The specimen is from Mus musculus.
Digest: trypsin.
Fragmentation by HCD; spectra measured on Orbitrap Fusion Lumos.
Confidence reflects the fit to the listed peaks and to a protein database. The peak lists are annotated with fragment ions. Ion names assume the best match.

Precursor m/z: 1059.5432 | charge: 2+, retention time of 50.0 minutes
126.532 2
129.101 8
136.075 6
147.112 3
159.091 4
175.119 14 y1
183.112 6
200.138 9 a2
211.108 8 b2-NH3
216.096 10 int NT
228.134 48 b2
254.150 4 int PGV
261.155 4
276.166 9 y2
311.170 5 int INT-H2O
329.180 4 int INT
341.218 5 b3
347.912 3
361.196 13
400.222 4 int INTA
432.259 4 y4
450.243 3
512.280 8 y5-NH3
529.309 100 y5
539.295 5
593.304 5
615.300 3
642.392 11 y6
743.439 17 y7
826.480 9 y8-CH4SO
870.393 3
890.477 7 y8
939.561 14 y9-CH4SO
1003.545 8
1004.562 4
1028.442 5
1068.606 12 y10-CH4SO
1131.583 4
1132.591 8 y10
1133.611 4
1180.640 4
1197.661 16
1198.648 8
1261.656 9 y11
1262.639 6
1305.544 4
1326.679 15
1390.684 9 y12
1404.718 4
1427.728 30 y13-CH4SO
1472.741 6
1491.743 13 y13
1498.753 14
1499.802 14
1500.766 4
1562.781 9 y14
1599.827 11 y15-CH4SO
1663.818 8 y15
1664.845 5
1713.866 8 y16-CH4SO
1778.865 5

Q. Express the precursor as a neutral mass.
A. Using (m/z − 1.00728) × 2, the mass is 2117.072 Da.

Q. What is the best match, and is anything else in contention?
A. LNINTATEEELM[Oxidation]TLPGVTR
Estimated probability: 0.99

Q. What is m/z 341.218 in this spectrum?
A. m/z 341.218 is assigned as b3, that is, the first 3 residues (LNI), charge 1+.